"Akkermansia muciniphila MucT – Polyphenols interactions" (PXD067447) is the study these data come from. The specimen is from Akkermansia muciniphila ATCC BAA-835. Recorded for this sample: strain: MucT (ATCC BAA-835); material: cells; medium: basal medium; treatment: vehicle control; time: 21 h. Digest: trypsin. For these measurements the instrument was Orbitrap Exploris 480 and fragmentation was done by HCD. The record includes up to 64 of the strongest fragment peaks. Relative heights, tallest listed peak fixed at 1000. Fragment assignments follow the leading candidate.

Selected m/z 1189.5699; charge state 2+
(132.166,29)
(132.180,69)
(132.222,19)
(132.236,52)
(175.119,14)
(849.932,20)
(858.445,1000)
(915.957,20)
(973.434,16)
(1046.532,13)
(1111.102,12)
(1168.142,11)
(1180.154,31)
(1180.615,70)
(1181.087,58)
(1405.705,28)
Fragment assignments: 175.119 is y1, 1405.705 is y13, 858.445 is y16^2, 915.957 is y17^2, 973.434 is b9, 849.932 is y16-17^2
Top candidate: IMSSEDPGRPASEIAAQVNYSR (0.60)